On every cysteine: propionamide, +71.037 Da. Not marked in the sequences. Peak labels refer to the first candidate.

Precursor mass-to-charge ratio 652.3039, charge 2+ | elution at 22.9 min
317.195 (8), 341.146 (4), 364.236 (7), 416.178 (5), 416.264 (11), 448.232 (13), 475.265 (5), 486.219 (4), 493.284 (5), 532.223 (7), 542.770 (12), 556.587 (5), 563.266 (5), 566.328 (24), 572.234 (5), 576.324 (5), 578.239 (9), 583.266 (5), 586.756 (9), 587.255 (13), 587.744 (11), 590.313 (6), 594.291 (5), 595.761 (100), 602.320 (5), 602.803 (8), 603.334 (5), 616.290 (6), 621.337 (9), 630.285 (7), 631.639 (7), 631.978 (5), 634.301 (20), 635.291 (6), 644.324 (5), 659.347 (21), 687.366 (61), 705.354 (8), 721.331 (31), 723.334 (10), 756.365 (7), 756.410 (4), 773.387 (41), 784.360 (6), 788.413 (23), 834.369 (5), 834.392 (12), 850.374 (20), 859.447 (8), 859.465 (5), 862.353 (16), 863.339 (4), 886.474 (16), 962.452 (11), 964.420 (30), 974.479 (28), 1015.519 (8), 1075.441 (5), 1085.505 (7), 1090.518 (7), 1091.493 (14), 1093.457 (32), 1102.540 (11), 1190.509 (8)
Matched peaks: 448.232 -> y(3), 563.266 -> y(4), 634.301 -> y(5), 721.331 -> y(6), 850.374 -> y(7), 964.420 -> y(8), 1093.457 -> y(9), 1190.509 -> y(10), 595.761 -> y(10)++, 583.266 -> b(5), 616.290 -> y(5)-H2O, 1075.441 -> y(9)-H2O, 586.756 -> y(10)-H2O++, 587.255 -> y(10)-NH3++, 723.334 -> b(7)-H2O, 341.146 -> int PEN
Potential peptides: {"IPENESADVCR": "confident"}
Chemical formula: C52H86N16O21S
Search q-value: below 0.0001
Taxon: Homo sapiens
Neutral mass: 1302.593 Da
Looks chimeric with: VTQDATPGSALDK/2 at m/z 651.84, with 590.313 -> y(6), 687.366 -> y(7), 788.413 -> y(8), 974.479 -> y(10), 1102.540 -> y(11)

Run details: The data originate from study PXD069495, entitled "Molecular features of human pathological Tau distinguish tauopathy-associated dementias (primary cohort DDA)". Sample species: Homo sapiens. The sample: material: cerebral cortex; clinical group: chronic traumatic encephalopathy; extract: sarkosyl-insoluble fraction. Enzymatic digestion was performed using trypsin. Acquisition instrument: timsTOF Pro.